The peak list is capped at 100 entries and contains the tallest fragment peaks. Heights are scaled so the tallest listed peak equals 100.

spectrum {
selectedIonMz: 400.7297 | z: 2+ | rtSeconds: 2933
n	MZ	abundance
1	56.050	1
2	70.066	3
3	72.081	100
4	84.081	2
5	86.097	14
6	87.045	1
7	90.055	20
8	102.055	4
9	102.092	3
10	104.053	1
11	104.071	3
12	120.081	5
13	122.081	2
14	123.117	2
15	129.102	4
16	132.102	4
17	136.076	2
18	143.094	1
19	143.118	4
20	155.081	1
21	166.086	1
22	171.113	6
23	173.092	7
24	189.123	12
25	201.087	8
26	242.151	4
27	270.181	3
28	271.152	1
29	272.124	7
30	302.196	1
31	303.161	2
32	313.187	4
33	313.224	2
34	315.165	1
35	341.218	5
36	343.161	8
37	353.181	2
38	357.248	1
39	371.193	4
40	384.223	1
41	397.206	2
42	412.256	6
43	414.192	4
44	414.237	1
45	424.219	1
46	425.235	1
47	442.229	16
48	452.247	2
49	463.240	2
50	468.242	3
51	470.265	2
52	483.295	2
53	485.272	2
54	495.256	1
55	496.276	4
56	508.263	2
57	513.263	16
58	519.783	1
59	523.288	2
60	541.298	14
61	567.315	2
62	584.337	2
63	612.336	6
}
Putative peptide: AEAAVVAVA
Confidence: probable, 90%
Competing matches: LQEAAVVA, outside chance, 10%
Formula: C35H61N9O12 | Monoisotopic mass: 799.4440 Da | Mass error: +1.1 ppm | Share of listed intensity explained: 66% | Bond coverage: 7 of 8 | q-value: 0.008 | Protein: Selenoprotein H (SELENOH, Q8IZQ5) | Organism: Homo sapiens
Interpreted peaks under the best match:
90.055: y1
189.123: y2
201.087: b2
272.124: b3
343.161: b4
442.229: b5
541.298: b6
612.336: b7
171.113: y2-H2O
242.151: y3-H2O
341.218: y4-H2O
424.219: b5-H2O
523.288: b6-H2O
173.092: a2
315.165: a4
414.237: a5
584.337: a7
270.181: internal-AVV
371.193: internal-EAAV
72.081: imm(V)
102.055: imm(E)

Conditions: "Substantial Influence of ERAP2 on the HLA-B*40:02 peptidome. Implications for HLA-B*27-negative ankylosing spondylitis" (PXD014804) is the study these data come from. Sample species: Homo sapiens. Sample conditions: strain: HMy2.C1R transfected with HLA-B*40:02; material: B lymphoblastoid cells; extract: HLA class I-bound peptides (W6/32 immunoaffinity, acid elution). Digestion protocol: none (no protease). How were the spectra acquired? On Q Exactive, using HCD.